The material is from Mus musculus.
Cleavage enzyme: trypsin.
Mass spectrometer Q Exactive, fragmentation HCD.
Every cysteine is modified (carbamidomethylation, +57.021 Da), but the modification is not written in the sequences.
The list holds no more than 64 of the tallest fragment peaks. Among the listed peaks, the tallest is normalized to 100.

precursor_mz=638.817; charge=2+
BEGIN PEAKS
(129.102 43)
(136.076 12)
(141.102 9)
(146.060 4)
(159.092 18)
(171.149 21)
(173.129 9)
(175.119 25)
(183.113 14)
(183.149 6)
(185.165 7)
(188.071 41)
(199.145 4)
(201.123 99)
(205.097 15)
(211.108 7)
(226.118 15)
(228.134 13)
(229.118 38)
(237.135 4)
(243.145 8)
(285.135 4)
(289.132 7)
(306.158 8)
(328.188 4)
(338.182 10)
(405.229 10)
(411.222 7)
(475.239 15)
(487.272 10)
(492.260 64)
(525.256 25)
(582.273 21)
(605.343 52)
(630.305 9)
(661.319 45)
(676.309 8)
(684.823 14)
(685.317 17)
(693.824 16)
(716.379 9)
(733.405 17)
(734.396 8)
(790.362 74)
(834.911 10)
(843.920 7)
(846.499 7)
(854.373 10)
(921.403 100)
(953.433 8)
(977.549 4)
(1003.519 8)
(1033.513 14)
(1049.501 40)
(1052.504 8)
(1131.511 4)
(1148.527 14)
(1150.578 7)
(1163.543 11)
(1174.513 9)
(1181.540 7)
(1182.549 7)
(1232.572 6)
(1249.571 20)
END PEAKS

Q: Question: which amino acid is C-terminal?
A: R, arginine.

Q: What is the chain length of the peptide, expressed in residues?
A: The peptide is 9 residues long.

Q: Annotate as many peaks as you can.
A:
* 175.119 = y1
* 475.239 = y3
* 661.319 = y4
* 790.362 = y5
* 921.403 = y6
* 1049.501 = y7
* 525.256 = y7++
* 1163.543 = y8
* 582.273 = y8++
* 228.134 = b2
* 487.272 = b4
* 211.108 = b2-NH3
* 630.305 = p-NH3++
* 159.092 = imm W

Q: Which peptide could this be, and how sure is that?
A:
- INKMEWWNR: high

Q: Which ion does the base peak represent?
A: m/z 921.403, ion y6, the last 6 residues (MEWWNR), charge 1+.